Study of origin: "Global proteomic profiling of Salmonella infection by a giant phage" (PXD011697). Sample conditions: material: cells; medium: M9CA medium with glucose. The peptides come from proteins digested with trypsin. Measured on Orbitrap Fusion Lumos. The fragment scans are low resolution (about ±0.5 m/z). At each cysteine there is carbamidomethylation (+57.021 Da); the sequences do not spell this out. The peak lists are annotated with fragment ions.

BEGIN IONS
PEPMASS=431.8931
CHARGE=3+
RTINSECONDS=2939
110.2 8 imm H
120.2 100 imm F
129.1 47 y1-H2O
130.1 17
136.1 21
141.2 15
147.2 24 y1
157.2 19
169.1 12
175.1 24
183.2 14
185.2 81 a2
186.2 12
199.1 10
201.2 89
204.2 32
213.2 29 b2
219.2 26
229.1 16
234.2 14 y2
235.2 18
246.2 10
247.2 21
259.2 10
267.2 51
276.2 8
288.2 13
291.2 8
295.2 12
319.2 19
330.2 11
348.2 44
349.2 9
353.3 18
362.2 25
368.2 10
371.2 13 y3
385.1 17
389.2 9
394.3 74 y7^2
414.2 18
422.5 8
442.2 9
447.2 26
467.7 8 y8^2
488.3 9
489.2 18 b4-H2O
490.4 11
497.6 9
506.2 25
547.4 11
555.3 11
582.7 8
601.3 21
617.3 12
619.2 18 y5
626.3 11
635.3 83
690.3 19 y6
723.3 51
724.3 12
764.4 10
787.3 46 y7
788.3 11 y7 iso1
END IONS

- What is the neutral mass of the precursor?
  1292.657 Da = 3 × (m/z − 1.00728).

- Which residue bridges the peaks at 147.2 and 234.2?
  Gap of 87.0 observed, consistent with residue mass 87.0 for serine (S).

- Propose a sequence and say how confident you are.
  - IVFFPATM[Oxidation]HSK, probability 0.99

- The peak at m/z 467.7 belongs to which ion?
  m/z 467.7 is y8^2: the last 8 residues (FPATMHSK), charge 2+.

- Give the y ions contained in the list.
  y1, y2, y3, y5, y6, y7 and y8.

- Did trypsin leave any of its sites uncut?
  The peptide contains none.

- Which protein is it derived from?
  Putative virion structural protein 14 (SPN3US_0147, G5DEP0), residues 147 to 157.